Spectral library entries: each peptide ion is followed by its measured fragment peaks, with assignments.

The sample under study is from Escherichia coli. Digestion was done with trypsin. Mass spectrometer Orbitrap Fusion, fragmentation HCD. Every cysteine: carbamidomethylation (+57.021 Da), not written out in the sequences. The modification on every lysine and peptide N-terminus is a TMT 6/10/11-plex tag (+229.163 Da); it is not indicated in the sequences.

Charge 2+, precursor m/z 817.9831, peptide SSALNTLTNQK
175.119	125	?
176.166	140	?
181.607	116	?
188.166	115	?
230.176	999	?
289.213	81	a1+
317.208	168	b1+
358.235	88	?
376.282	361	y1+
404.240	171	b2+
420.220	97	?
445.267	91	?
447.282	135	a3+
473.334	148	?
475.277	280	b3+
504.340	141	y2+
517.272	149	?
559.310	79	?
561.277	121	?
588.361	223	b4+
618.383	172	y3+
702.404	201	b5+
719.430	204	y4+
786.463	132	?
795.970	77	?
803.451	200	b6+
808.975	175	p-H2O++
809.469	301	p-NH3++
832.514	139	y5+
916.534	159	b7+
933.561	124	y6+
1017.583	97	b8+
1047.604	155	y7+
1119.559	73	?
1131.626	87	b9+
1405.777	91	?
1458.803	82	?
1459.794	178	?
1476.815	700	?
1477.693	270	?
How sure: 0.99

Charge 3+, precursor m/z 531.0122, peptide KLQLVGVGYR
136.075	94	Y immonium
158.092	68	y1-NH3+
159.091	51	?
175.118	228	y1+
181.607	105	?
230.176	189	?
242.149	52	?
280.226	75	?
294.223	67	b1++
336.768	67	?
350.765	61	b2++
376.281	66	?
400.797	89	?
408.727	163	?
414.794	253	b3++
429.307	55	?
457.339	86	?
471.337	142	b4++
516.625	57	?
520.871	79	b5++
525.339	64	p-NH3+++
525.671	81	p-NH3+++ iso1
549.381	184	b6++
551.293	100	y5+
598.916	70	b7++
599.417	77	b7++ iso1
627.426	73	b8++
627.927	117	?
643.844	56	?
650.361	65	y6+
708.938	54	?
716.947	380	?
717.380	138	?
717.449	999	?
763.445	64	y7+
775.444	53	?
776.447	56	?
903.561	54	?
1274.756	119	?
1275.759	125	?
How sure: 0.99